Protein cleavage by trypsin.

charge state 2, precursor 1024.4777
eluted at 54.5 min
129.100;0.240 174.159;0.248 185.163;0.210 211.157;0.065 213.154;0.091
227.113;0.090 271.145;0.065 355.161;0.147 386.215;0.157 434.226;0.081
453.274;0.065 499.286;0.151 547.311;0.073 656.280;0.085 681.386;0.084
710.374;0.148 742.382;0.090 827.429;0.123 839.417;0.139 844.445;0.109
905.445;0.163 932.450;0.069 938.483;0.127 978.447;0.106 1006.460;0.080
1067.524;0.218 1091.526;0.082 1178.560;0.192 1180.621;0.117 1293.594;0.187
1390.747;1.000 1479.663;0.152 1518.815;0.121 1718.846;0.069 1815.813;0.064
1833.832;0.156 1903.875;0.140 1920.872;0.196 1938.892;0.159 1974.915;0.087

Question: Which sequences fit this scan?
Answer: LTPEQWDSWYQDLPNR
Match confidence: very high

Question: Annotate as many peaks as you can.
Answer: 386.215 y3 | 742.382 y6 | 905.445 y7 | 1091.526 y8 | 1178.560 y9 | 1293.594 y10 | 1479.663 y11 | 1833.832 y14 | 1815.813 y14-H2O | 355.161 int(PEQ)
Probable co-eluting peptide: VIDSNGAPLIEVEYLGETK/2 at m/z 1024.04, with 434.226 y4 | 547.311 y5 | 710.374 y6 | 839.417 y7 | 938.483 y8 | 1067.524 y9 | 1390.747 y12